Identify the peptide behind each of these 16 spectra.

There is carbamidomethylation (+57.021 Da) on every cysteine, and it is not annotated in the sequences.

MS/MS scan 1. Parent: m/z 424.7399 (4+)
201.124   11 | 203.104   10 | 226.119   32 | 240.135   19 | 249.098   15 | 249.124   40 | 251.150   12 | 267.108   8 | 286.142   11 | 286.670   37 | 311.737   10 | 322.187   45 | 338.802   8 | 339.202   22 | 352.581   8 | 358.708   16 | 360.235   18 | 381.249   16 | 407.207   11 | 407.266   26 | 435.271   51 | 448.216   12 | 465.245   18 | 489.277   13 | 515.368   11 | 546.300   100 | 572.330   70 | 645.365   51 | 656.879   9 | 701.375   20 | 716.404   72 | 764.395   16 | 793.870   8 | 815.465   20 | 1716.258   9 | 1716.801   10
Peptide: EKPQIGEVVAVGEGKR
ID confidence: 90%
Next best: none close
Annotated peaks:
546.300 y5+
716.404 y7+
645.365 y6+
339.202 internal PQI
815.465 y8+
240.135 b2-H2O+
465.245 b4-H2O+
360.235 y3+
358.708 y7++
764.395 b7-H2O+
489.277 y4+
286.142 internal GEV

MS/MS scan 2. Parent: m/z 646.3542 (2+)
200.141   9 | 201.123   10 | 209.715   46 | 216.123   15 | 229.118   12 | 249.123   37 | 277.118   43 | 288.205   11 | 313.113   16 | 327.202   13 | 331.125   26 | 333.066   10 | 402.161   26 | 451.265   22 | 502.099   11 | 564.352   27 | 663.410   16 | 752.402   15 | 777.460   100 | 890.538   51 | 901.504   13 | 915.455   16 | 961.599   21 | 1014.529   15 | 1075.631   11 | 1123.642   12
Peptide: DTNAINVIYIR
ID confidence: 99%
Next best: none close
Annotated peaks:
777.460 y6+
890.538 y7+
564.352 y4+
402.161 b4+
331.125 b3+
451.265 y3+
961.599 y8+
663.410 y5+
313.113 b3-H2O+
327.202 internal INV
1075.631 y9+
288.205 y2+

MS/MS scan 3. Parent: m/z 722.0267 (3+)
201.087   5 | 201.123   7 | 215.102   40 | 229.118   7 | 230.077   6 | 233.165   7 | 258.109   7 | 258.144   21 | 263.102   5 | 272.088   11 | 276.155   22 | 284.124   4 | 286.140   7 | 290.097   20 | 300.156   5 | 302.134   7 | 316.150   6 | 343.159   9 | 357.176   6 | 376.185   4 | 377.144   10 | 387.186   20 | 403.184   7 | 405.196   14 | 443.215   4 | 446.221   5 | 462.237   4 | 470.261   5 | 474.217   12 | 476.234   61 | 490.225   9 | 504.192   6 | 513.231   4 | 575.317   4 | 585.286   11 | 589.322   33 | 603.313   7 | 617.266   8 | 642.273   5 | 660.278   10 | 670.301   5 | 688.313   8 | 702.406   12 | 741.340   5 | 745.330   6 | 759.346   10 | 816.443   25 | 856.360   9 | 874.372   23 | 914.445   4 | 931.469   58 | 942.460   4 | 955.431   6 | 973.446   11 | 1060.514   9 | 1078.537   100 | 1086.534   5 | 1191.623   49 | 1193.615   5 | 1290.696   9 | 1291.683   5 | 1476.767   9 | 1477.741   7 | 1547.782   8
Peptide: DVSSDLAGEVLFDNLIAEEK
ID confidence: 99%
Next best: none close
Annotated peaks:
1078.537 y9+
476.234 y4+
931.469 y8+
1191.623 y10+
215.102 b2+
589.322 y5+
816.443 y7+
874.372 b9+
276.155 y2+
258.144 y2-H2O+
387.186 y3-H2O+
290.097 internal SSD
405.196 y3+
702.406 y6+
272.088 internal SSD-H2O
973.446 b10+
377.144 internal FDN
490.225 internal LFDN
1476.767 y13+
1290.696 y11+
343.159 internal DNL
856.360 b9-H2O+
1547.782 y14+
688.313 b7+
229.118 internal DL
286.140 internal GEV
201.123 internal DL-CO
302.134 b3+
403.184 internal SSDL
258.109 internal AGE
745.330 b8+
357.176 internal DLAG
316.150 internal SDL
955.431 b10-H2O+
504.192 b5+
230.077 internal DN
263.102 internal FD
670.301 b7-H2O+
201.087 internal AE
1086.534 b11+
300.156 internal DLA
914.445 y8-NH3+
376.185 internal LFD
284.124 b3-H2O+
443.215 internal IAEE

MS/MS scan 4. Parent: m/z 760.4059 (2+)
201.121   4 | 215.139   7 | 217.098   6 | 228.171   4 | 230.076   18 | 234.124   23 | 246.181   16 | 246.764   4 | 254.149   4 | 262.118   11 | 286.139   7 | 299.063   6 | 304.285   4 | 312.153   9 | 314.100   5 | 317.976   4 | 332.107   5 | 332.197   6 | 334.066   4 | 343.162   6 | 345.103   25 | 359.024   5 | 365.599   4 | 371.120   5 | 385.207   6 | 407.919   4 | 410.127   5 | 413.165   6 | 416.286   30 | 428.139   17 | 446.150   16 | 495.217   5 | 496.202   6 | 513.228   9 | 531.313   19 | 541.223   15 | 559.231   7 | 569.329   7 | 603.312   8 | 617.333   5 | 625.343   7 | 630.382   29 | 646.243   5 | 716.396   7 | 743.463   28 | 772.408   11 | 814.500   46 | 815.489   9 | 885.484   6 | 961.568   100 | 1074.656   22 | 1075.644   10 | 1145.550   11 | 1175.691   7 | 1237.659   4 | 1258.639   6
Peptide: GGDDTLFALVDGIVK
ID confidence: 99%
Next best: none close
Annotated peaks:
961.568 y9+
814.500 y8+
416.286 y4+
630.382 y6+
743.463 y7+
345.103 b4+
1074.656 y10+
531.313 y5+
230.076 b3+
428.139 b5-H2O+
446.150 b5+
246.181 y2+
541.223 b6-H2O+
215.139 internal TL
286.139 internal DGI
1175.691 y11+
559.231 b6+
332.197 internal LFA
385.207 internal LVDG
314.100 internal DDT-H2O
332.107 internal DDT
228.171 y2-H2O+

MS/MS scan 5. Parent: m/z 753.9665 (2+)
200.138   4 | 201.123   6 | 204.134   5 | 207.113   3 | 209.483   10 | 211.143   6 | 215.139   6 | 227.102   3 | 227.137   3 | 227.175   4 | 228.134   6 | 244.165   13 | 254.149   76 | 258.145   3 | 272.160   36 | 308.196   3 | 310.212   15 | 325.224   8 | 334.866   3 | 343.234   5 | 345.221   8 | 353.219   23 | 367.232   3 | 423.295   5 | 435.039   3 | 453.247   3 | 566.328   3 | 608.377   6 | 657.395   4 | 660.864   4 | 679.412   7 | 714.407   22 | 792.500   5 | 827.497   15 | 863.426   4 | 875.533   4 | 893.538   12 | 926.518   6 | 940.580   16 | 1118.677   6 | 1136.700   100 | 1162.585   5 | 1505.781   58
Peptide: GITVPVILGGAALTPK
ID confidence: 90%
Next best: none close
Annotated peaks:
1136.700 y12+
254.149 b3-H2O+
272.160 b3+
353.219 b4-H2O+
714.407 y8+
940.580 y10+
827.497 y9+
310.212 internal PVI
244.165 y2+
201.123 internal TV
228.134 internal LGG
215.139 internal IT
423.295 internal PVIL
657.395 y7+
227.175 internal IL
227.137 y2-NH3+

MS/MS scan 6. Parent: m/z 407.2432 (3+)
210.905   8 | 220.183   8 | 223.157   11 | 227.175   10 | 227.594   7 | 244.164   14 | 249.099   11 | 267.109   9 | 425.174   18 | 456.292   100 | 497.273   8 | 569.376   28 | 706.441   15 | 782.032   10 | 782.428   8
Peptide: IIASEHIPALR
ID confidence: 90%
Next best: none close
Annotated peaks:
456.292 y4+
569.376 y5+
425.174 internal ASEH
706.441 y6+
249.099 internal EH-H2O
227.175 b2+
267.109 internal EH
497.273 y9++

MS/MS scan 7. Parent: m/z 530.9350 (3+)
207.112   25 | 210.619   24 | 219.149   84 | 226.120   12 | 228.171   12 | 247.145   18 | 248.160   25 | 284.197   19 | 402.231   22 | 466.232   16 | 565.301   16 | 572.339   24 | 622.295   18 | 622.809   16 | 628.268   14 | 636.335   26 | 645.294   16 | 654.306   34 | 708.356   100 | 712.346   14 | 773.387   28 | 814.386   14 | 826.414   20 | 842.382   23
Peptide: AIVFGDNTHAVAM[+15.9949]TK
ID confidence: 90%
Next best: none close
Annotated peaks:
654.306 y12++
636.335 y6+
248.160 y2+
572.339 y6-CH4SO+
402.231 y4-CH4SO+
284.197 b3+
645.294 y12-H2O++
466.232 y4+
565.301 y5+

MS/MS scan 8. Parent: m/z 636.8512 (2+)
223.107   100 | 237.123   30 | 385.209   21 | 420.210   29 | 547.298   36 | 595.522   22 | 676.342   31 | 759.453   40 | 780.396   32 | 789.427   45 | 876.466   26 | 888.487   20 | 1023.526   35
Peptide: LGVDVIEAGFPR
ID confidence: 90%
Next best: none close
Annotated peaks:
789.427 y7+
547.298 y5+
676.342 y6+
385.209 b4+
888.487 y8+

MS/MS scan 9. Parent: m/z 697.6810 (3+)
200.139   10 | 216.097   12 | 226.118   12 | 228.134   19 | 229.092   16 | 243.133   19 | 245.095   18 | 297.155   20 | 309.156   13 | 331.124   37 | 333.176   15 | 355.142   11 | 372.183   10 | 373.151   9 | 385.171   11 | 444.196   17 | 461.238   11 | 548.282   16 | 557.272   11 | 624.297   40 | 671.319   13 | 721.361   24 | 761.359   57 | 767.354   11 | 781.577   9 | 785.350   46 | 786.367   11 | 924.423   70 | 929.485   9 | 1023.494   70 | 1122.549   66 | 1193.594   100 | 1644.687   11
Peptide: M[+15.9949]PQALNNIAVVYHYQGEK
ID confidence: 99%
Next best: none close
Annotated peaks:
1193.594 y10+
924.423 y7+
1023.494 y8+
1122.549 y9+
761.359 y6+
785.350 b7+
624.297 y5+
721.361 b7-CH4SO+
297.155 internal PQA
228.134 internal LN
245.095 b2+
444.196 b4+
229.092 internal NN
333.176 y3+
671.319 b6+
309.156 b3-CH4SO+
226.118 internal PQ
355.142 b3-H2O+
461.238 y4+
557.272 b5+
767.354 b7-H2O+
200.139 internal LN-CO
372.183 y6-H2O++
373.151 b3+

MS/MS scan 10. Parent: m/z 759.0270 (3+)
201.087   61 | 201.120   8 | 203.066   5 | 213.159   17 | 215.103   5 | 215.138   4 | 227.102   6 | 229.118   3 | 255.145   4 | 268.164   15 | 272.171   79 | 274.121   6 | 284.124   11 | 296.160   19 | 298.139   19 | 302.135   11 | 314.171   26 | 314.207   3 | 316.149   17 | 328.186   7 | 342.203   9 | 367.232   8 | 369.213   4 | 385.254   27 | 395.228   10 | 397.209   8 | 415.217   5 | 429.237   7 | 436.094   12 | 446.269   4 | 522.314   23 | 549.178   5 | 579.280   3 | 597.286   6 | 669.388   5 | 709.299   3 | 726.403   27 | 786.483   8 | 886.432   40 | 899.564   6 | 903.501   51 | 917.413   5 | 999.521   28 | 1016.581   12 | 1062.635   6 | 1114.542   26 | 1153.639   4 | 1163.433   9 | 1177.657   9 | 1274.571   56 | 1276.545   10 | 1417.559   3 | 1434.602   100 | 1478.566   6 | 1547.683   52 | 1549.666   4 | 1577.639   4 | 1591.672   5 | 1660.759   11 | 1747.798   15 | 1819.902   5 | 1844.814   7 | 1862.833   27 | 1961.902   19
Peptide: EAIVDSLLCCDLCGFHLPR
ID confidence: 99%
Next best: none close
Annotated peaks:
1434.602 y11+
272.171 y2+
201.087 b2+
1274.571 y10+
1547.683 y12+
886.432 y7+
999.521 y8+
385.254 y3+
726.403 y6+
1862.833 y15+
1114.542 y9+
314.171 b3+
522.314 y4+
1961.902 y16+
298.139 internal DSL-H2O
296.160 b3-H2O+
316.149 internal DSL
213.159 internal IV
1747.798 y14+
436.094 internal CCD
1660.759 y13+
284.124 internal VDS-H2O
302.135 internal VDS
1276.545 b11+
395.228 b4-H2O+
328.186 internal IVD
429.237 internal DSLL
1844.814 y15-H2O+
274.121 internal LC
597.286 b6-H2O+
669.388 y5+
215.103 internal VD
549.178 internal LCCD
415.217 internal IVDS
203.066 internal DS
255.145 y2-NH3+
1549.666 b13+
314.207 internal SLL
229.118 internal DL
709.299 y11-NH3++

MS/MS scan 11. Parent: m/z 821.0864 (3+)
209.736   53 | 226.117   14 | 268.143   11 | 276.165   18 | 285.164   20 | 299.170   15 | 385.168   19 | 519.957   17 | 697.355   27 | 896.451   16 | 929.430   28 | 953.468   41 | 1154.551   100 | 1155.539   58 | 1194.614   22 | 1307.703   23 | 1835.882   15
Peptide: QRPSIDAQGLQLPQSYFNAAEK
ID confidence: 90%
Next best: none close
Annotated peaks:
1154.551 y10+
953.468 b9+
929.430 y8+
697.355 b6+
1307.703 b12+
1194.614 b11+
285.164 b2+
896.451 b8+
299.170 internal QGL
226.117 internal PQ
268.143 b2-NH3+

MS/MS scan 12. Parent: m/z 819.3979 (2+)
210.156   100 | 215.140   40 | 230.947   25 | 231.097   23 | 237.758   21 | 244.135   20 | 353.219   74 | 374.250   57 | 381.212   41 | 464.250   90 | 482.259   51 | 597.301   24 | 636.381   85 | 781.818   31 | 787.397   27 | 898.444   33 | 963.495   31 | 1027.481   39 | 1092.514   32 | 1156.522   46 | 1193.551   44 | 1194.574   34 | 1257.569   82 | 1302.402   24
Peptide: [-17.0265]-QGVITEEM[+15.9949]DYVAKR
ID confidence: 90%
Next best: none close
Annotated peaks:
464.250 b5-H2O+
636.381 y5+
1257.569 y10+
353.219 a4+
374.250 y3+
482.259 b5+
1156.522 y9+
381.212 b4+
215.140 internal IT
1027.481 y8+
898.444 y7+
787.397 prec-CH4SO++
231.097 internal TE

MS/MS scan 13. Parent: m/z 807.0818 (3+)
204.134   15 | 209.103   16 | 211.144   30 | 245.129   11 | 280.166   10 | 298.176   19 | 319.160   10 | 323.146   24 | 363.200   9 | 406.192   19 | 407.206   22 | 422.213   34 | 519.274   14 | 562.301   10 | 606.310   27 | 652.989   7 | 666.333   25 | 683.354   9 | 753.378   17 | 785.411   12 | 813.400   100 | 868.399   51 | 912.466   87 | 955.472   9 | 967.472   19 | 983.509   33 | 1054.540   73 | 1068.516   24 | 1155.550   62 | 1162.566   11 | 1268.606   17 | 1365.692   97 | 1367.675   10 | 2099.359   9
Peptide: AHNVPFFVAAPLSTVDFSLSDGK
ID confidence: 99%
Next best: none close
Annotated peaks:
813.400 b7+
1365.692 y13+
912.466 b8+
1054.540 b10+
1155.550 y11+
868.399 y8+
422.213 b4+
983.509 b9+
211.144 internal PL
606.310 y6+
666.333 b6+
323.146 b3+
1068.516 y10+
407.206 b7++
967.472 y9+
406.192 y4+
298.176 internal PLS
753.378 y7+
209.103 b2+
204.134 y2+
519.274 b5+
785.411 a7+
245.129 internal PF
562.301 internal PFFVA
280.166 internal PLS-H2O
319.160 y3+
683.354 y13++

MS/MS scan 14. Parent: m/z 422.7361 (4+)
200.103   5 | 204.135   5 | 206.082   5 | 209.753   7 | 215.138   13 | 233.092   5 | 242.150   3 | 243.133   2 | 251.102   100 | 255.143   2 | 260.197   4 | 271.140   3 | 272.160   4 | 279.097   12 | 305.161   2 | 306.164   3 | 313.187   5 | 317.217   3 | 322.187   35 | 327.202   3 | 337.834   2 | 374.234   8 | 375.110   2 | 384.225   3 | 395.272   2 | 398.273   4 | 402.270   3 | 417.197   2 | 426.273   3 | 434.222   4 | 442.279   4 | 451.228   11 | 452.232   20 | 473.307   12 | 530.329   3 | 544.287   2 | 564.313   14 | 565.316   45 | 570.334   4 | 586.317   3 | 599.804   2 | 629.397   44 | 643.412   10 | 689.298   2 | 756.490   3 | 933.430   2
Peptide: AQANHTATHLLQAALK
ID confidence: 90%
Next best: none close
Annotated peaks:
643.412 y6+
200.103 b2+
260.197 y2+
402.270 y4+
756.490 y7+
271.140 b3+
530.329 y5+

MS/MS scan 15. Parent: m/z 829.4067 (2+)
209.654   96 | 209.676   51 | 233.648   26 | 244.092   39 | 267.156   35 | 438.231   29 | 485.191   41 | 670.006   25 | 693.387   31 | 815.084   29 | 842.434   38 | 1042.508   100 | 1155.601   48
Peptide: TGTDQIAEYAGLYQK
ID confidence: 90%
Next best: none close
Annotated peaks:
1042.508 y9+
1155.601 y10+
485.191 b5-H2O+
244.092 internal DQ
842.434 y7+
438.231 y3+

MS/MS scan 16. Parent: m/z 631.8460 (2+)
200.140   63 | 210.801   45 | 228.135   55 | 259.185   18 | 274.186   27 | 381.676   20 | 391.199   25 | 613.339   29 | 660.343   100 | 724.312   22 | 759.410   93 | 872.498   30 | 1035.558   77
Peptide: QVYIVGAAGQTR
ID confidence: 90%
Next best: none close
Annotated peaks:
660.343 y7+
759.410 y8+
1035.558 y10+
200.140 a2+
228.135 b2+
872.498 y9+
391.199 b3+

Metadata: The study covers Synechococcus sp. and Picosynechococcus sp. PCC 7002. Protease used: trypsin. Instrument for these spectra: Q Exactive HF-X. Fragment m/z values are singly charged equivalents where a charge could be assigned, and as recorded otherwise.